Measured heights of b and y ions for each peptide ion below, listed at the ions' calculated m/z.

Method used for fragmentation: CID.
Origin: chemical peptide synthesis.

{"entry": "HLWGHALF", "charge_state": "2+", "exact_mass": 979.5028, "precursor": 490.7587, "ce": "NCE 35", "masses": [166.086, 251.150, 279.170, 316.159, 350.207, 351.677, 408.219, 437.230, 544.288, 631.310, 702.347, 730.367, 815.431, 843.451], "heights": [3, 13, 9, 18, 1, 85, 100, 3, 2, 8, 19, 15, 2, 3], "ion": ["y1", "b2", "y2", "b5^2", "y3", "b6^2", "b7^2", "b3", "y5", "b5", "b6", "y6", "b7", "y7"]}

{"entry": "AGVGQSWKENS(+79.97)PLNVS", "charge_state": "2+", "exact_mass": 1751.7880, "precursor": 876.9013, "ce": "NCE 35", "masses": [319.161, 413.214, 500.246, 529.298, 627.282, 686.326, 696.296, 717.824, 763.338, 774.846, 810.339, 814.421, 824.380, 841.383, 939.382, 943.463, 1057.506, 1067.477, 1224.505, 1253.556, 1340.588, 1434.641, 1548.684], "heights": [2, 6, 2, 9, 1, 7, 3, 22, 7, 49, 13, 10, 100, 2, 4, 9, 9, 7, 6, 3, 12, 4, 2], "ion": ["y3", "b5", "b6", "y5", "y10^2", "b7", "y6", "b13^2", "y13^2", "b14^2", "y7", "b8", "b15^2", "y15^2", "y8", "b9", "b10", "y9", "b11", "y10", "y11", "b13", "b14"]}

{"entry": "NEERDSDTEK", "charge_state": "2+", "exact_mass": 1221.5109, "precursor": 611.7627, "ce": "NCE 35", "masses": [244.093, 276.155, 366.151, 373.135, 377.203, 423.665, 425.699, 474.189, 490.220, 492.230, 529.237, 538.710, 554.741, 579.262, 644.263, 694.289, 731.295, 846.322, 850.390, 947.370, 979.433, 1076.413], "heights": [4, 6, 1, 3, 58, 3, 6, 5, 75, 4, 4, 4, 9, 43, 35, 6, 4, 100, 9, 18, 6, 48], "ion": ["b2", "y2", "b6^2", "b3", "y3", "b7^2", "y7^2", "b8^2", "y8^2", "y4", "b4", "b9^2", "y9^2", "y5", "b5", "y6", "b6", "b7", "y7", "b8", "y8", "b9"]}

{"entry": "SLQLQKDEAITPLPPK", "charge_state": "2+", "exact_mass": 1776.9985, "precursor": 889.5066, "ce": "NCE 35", "masses": [329.182, 341.218, 442.266, 454.302, 507.267, 540.800, 551.355, 570.325, 604.848, 614.333, 652.403, 662.859, 698.420, 725.419, 765.487, 767.927, 789.448, 813.446, 816.454, 836.524, 845.991, 942.489, 965.567, 1013.526, 1080.594, 1126.610, 1208.688, 1227.658, 1324.711, 1336.747, 1437.795, 1449.831, 1577.890], "heights": [16, 100, 14, 3, 2, 1, 27, 12, 3, 4, 70, 5, 5, 23, 16, 6, 13, 19, 3, 23, 7, 11, 24, 12, 73, 40, 65, 30, 2, 35, 84, 19, 1], "ion": ["b3", "y3", "b4", "y4", "b9^2", "y10^2", "y5", "b5", "y11^2", "b11^2", "y6", "b12^2", "b6", "y13^2", "y7", "b14^2", "y14^2", "b7", "b15^2", "y8", "y15^2", "b8", "y9", "b9", "y10", "b10", "y11", "b11", "b12", "y12", "b13", "y13", "y14"]}

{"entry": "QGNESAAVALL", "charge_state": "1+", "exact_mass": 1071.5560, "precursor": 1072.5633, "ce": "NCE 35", "masses": [429.173, 587.242, 644.398, 658.279, 757.348, 828.385, 941.469], "heights": [2, 5, 2, 6, 28, 37, 100], "ion": ["b4", "b6", "y7", "b7", "b8", "b9", "b10"]}

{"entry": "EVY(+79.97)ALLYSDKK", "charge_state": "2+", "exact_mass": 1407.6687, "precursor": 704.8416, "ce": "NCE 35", "masses": [229.118, 275.208, 377.211, 390.235, 433.753, 472.148, 477.267, 543.185, 590.786, 631.789, 640.330, 656.269, 753.414, 769.353, 866.498, 932.417, 937.535, 1019.449, 1134.475, 1180.565, 1262.570], "heights": [2, 40, 2, 5, 1, 4, 57, 7, 20, 3, 100, 25, 50, 15, 12, 12, 11, 2, 11, 6, 7], "ion": ["b2", "y2", "y6^2", "y3", "y7^2", "b3", "y4", "b4", "y9^2", "b10^2", "y5", "b5", "y6", "b6", "y7", "b7", "y8", "b8", "b9", "y9", "b10"]}

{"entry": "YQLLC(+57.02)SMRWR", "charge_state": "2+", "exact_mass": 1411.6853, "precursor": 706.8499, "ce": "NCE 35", "masses": [292.129, 361.198, 368.190, 405.213, 504.747, 517.299, 518.297, 526.754, 561.289, 619.794, 625.318, 648.340, 678.328, 735.372, 765.360, 895.403, 896.400, 1008.487, 1052.502, 1121.571, 1238.581], "heights": [100, 45, 3, 61, 30, 18, 24, 9, 67, 33, 27, 30, 91, 24, 9, 24, 12, 15, 61, 18, 55], "ion": ["b2", "y2", "y5^2", "b3", "y7^2", "y3", "b4", "b8^2", "y8^2", "b9^2", "y9^2", "y4", "b5", "y5", "b6", "y6", "b7", "y7", "b8", "y8", "b9"]}

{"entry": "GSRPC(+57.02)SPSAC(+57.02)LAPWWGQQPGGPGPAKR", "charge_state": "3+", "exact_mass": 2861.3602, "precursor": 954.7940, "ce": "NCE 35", "masses": [301.162, 370.214, 371.669, 398.215, 418.741, 471.304, 482.770, 528.325, 530.719, 558.245, 575.310, 587.261, 622.779, 625.378, 645.277, 668.349, 671.306, 682.399, 739.421, 742.330, 761.389, 764.345, 809.916, 829.362, 836.474, 845.434, 857.385, 885.896, 900.399, 901.976, 964.532, 981.991, 1013.954, 1060.430, 1061.026, 1062.481, 1090.991, 1092.591, 1109.552, 1119.502, 1149.612, 1168.028, 1173.514, 1196.539, 1233.084, 1244.551, 1245.066, 1280.584, 1281.610, 1335.692, 1344.632, 1359.661, 1521.771, 1527.683, 1618.824, 1689.861, 1713.762, 1898.843], "heights": [2, 1, 1, 2, 9, 4, 1, 3, 4, 2, 6, 5, 8, 13, 4, 13, 3, 7, 10, 2, 5, 3, 87, 5, 100, 17, 9, 4, 8, 9, 7, 3, 15, 8, 4, 3, 2, 7, 7, 3, 39, 1, 14, 2, 1, 85, 52, 2, 15, 15, 4, 1, 3, 7, 22, 2, 3, 2], "ion": ["b3", "y8^2", "b7^2", "b4", "y9^2", "y4", "y10^2", "y5", "b10^2", "b5", "y12^2", "b11^2", "b12^2", "y6", "b6", "y13^2", "b13^2", "y7", "y8", "b7", "y14^2", "b14^2", "y15^2", "b8", "y9", "y16^2", "b15^2", "b16^2", "b9", "y17^2", "y10", "y18^2", "b18^2", "b10", "y20^2", "b19^2", "b20^2", "y11", "y21^2", "b21^2", "y12", "b22^2", "b11", "b23^2", "y23^2", "b12", "b24^2", "b25^2", "y24^2", "y13", "b26^2", "y25^2", "y14", "b14", "y15", "y16", "b15", "b17"]}

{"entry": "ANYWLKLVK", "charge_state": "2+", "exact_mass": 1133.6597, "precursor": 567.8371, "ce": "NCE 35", "masses": [186.087, 246.181, 349.151, 359.265, 393.765, 445.250, 475.297, 487.360, 494.784, 532.319, 535.230, 600.444, 648.314, 776.409, 786.524, 889.493, 949.587, 988.561], "heights": [16, 10, 20, 26, 2, 5, 100, 27, 2, 41, 16, 45, 15, 4, 83, 29, 52, 47], "ion": ["b2", "y2", "b3", "y3", "y6^2", "b7^2", "y7^2", "y4", "b8^2", "y8^2", "b4", "y5", "b5", "b6", "y6", "b7", "y7", "b8"]}

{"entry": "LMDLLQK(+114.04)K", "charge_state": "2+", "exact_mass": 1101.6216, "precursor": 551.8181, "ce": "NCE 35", "masses": [245.132, 360.159, 372.242, 389.251, 429.756, 473.243, 478.765, 495.276, 517.309, 586.327, 630.393, 714.385, 743.477, 858.504, 956.523, 989.545], "heights": [19, 42, 5, 24, 16, 21, 4, 76, 60, 22, 62, 9, 31, 100, 15, 7], "ion": ["b2", "b3", "y5^2", "y2", "y6^2", "b4", "b7^2", "y7^2", "y3", "b5", "y4", "b6", "y5", "y6", "b7", "y7"]}

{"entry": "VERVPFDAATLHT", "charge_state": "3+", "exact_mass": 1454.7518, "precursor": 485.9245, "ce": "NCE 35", "masses": [229.118, 236.132, 242.648, 257.124, 271.650, 291.174, 307.169, 364.682, 370.208, 385.219, 422.222, 457.740, 471.256, 493.259, 536.277, 542.293, 543.783, 600.325, 613.330, 614.328, 668.854, 678.849, 728.409, 843.436, 875.426, 914.473, 1227.648], "heights": [9, 2, 1, 7, 4, 22, 5, 64, 19, 18, 91, 100, 84, 12, 2, 82, 36, 3, 43, 50, 30, 29, 64, 24, 3, 5, 7], "ion": ["b2", "y4^2", "b4^2", "y2", "y5^2", "b5^2", "y6^2", "y7^2", "y3", "b3", "b7^2", "b8^2", "y4", "b9^2", "y10^2", "y5", "b10^2", "b11^2", "y6", "y11^2", "b12^2", "y12^2", "b6", "b7", "y8", "b8", "y11"]}

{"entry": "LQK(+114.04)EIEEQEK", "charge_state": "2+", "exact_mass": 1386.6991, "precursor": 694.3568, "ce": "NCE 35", "masses": [242.150, 276.155, 404.214, 484.288, 492.753, 533.257, 556.783, 573.786, 613.330, 621.304, 637.815, 662.299, 726.414, 775.383, 855.457, 904.426, 984.500, 1112.558, 1146.564, 1241.601], "heights": [15, 5, 10, 43, 2, 34, 6, 100, 15, 3, 80, 57, 19, 41, 18, 62, 9, 6, 85, 12], "ion": ["b2", "y2", "y3", "b3", "b7^2", "y4", "b8^2", "y8^2", "b4", "b9^2", "y9^2", "y5", "b5", "y6", "b6", "y7", "b7", "b8", "y8", "b9"]}

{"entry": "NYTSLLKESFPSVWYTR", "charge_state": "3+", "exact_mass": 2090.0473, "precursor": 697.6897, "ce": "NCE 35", "masses": [276.167, 278.114, 313.158, 362.692, 379.161, 439.230, 454.735, 466.193, 475.253, 518.769, 528.269, 571.785, 579.277, 592.303, 625.309, 636.306, 640.830, 684.346, 724.378, 733.880, 756.896, 811.410, 813.438, 820.456, 826.920, 856.954, 907.478, 908.462, 949.499, 958.975, 989.009, 1036.531, 1055.531, 1142.563, 1183.599], "heights": [2, 7, 2, 2, 4, 13, 71, 2, 2, 4, 23, 3, 6, 27, 42, 5, 11, 10, 17, 6, 11, 16, 9, 3, 7, 29, 64, 100, 4, 3, 2, 13, 7, 1, 31], "ion": ["y2", "b2", "y4^2", "y5^2", "b3", "y3", "y7^2", "b4", "b8^2", "b9^2", "y8^2", "y9^2", "b5", "b10^2", "y4", "y10^2", "b11^2", "b12^2", "y5", "b13^2", "y12^2", "y6", "y13^2", "b7", "b14^2", "y14^2", "y15^2", "y7", "b8", "b16^2", "y16^2", "b9", "y8", "y9", "b10"]}